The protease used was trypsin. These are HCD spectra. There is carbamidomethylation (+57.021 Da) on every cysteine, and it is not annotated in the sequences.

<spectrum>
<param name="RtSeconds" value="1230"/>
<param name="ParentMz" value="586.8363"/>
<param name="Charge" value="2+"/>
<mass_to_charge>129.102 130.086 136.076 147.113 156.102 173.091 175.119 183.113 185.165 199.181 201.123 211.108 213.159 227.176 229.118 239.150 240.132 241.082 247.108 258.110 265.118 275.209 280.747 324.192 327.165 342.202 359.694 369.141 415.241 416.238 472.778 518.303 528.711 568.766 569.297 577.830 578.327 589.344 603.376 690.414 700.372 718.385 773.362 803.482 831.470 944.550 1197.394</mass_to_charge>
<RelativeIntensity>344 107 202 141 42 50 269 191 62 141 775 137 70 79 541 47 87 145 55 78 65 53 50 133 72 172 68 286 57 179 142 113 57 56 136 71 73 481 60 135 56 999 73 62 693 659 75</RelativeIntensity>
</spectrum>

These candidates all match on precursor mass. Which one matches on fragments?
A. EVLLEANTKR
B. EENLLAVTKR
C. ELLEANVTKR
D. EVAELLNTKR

Answer: A, EVLLEANTKR.

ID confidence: confident
Explained peaks: 175.119 is y1; 518.303 is y4; 589.344 is y5; 718.385 is y6; 359.694 is y6 2+; 831.470 is y7; 416.238 is y7 2+; 944.550 is y8; 472.778 is y8 2+; 229.118 is b2; 342.202 is b3; 700.372 is y6-H2O; 211.108 is b2-H2O; 324.192 is b3-H2O; 201.123 is a2; 577.830 is prec-H2O 2+; 578.327 is prec-NH3 2+; 185.165 is internal VL-CO; 199.181 is internal LL-CO; 213.159 is internal VL; 227.176 is internal LL